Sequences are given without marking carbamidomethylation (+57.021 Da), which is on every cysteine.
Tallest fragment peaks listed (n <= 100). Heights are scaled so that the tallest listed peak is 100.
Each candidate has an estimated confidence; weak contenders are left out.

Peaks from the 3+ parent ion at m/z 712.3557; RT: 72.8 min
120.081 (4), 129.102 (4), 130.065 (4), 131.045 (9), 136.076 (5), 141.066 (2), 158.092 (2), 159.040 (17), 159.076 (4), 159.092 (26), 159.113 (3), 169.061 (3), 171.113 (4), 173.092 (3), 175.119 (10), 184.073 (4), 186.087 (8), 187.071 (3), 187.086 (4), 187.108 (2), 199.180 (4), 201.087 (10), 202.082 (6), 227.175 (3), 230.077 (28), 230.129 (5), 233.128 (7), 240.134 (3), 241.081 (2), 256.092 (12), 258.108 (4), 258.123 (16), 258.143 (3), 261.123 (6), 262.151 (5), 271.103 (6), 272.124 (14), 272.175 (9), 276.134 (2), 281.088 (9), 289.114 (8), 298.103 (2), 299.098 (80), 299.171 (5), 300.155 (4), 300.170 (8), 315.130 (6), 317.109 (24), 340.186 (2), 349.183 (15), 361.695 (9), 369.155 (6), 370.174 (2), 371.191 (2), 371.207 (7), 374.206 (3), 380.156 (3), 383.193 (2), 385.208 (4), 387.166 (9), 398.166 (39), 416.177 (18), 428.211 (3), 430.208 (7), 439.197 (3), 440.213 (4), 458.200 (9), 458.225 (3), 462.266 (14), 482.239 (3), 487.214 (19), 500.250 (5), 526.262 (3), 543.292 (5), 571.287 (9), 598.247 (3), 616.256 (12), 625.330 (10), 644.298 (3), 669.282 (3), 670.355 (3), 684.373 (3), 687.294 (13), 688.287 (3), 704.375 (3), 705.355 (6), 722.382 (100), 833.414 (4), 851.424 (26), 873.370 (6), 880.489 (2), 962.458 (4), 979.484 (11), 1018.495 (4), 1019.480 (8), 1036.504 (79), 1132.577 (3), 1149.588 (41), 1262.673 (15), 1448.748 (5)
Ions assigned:
a1	131.045
Y immonium	136.076
internal AS-18	141.066
y1-17	158.092
b1	159.040
internal AS	159.076
W immonium	159.092
internal SV-28	159.113
internal VA	171.113
internal AE-28	173.092
y1	175.119
internal GQ	186.087
internal SV	187.108
internal LL-28	199.180
internal AE	201.087
a2	202.082
internal LL	227.175
b2	230.077
internal AW-28	230.129
internal PY-28	233.128
internal ASV-18	240.134
internal QE	258.108
internal AW	258.123
internal ASV	258.143
internal PY	261.123
y2	262.151
internal AEA	272.124
internal WL-28	272.175
a3	289.114
b3-18	299.098
internal LGQ	299.171
internal VAE	300.155
internal WL	300.170
internal GQE	315.130
b3	317.109
y3	349.183
y6^2+	361.695
internal EAW-18	369.155
internal VAEA	371.191
internal AWL	371.207
internal PYL	374.206
internal EAW	387.166
b4-18	398.166
b4	416.177
internal LGQE	428.211
internal AEAW	458.200
y4	462.266
b5	487.214
internal EAWL	500.250
b6-18	598.247
b6	616.256
y5	625.330
b7-18	669.282
b7	687.294
y6-18	704.375
y6-17	705.355
y6	722.382
y7-18	833.414
y7	851.424
b8	873.370
y8-17	962.458
y8	979.484
y9-18	1018.495
y9-17	1019.480
y9	1036.504
y10	1149.588
y11	1262.673
y12	1448.748
Suggested sequence: (+43.01)-DASVAEAWLLGQEPYLSSR (99%)
Modifications: carbamylation on the N-terminus
Share of listed intensity explained: 87%
Bond coverage: 18 of 18
Source protein: Spectrin beta chain, non-erythrocytic 1 (SPTBN1, Q01082)
Order not shown by the fragments: none

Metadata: This one is from Homo sapiens. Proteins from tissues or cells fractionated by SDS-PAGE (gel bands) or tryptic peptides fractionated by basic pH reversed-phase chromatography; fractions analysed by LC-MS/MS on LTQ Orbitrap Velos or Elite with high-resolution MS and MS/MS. Sample conditions: clinical group: histologically normal; time: fetal; material: testis; extract: basic reversed-phase peptide fractionation; method: basic reversed-phase fractionation, LTQ Orbitrap Elite; fraction: 11. enzyme=trypsin. The experiment used HCD for fragmentation.